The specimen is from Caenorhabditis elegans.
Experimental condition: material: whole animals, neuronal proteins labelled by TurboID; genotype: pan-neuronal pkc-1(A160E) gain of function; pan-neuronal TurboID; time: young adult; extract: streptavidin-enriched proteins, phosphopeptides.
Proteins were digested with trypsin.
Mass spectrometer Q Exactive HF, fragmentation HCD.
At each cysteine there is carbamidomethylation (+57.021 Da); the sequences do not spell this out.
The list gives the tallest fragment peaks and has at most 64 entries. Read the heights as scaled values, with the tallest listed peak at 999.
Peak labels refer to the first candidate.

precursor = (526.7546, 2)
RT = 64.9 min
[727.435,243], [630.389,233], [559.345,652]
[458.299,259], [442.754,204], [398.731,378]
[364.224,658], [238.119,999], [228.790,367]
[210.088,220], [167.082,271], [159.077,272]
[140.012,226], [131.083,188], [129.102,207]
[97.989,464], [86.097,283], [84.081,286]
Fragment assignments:
458.30,y4
559.35,y5 +T
630.39,y6 +A
727.44,y7 +P
364.22,y7++
159.08,b2 +AS
129.10,y1-H2O
398.73,y8-H3PO4++
131.08,a2
84.08,immonium K-NH3
86.10,immonium L/I
Candidates, best first: {"ASS[Phospho]PATPTLK": "98%"}
Mods: phosphorylation on S3; Chemical formula: C42H74N11O18P; Calculated mass: 1051.4951 Da; Precursor mass error: -0.4 ppm; Intensity explained: 57%; Cleavages seen: 5 of 9; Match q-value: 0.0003; Measured neutral mass: 1051.495 Da; Order taken from the database: A1-S2, P7-K10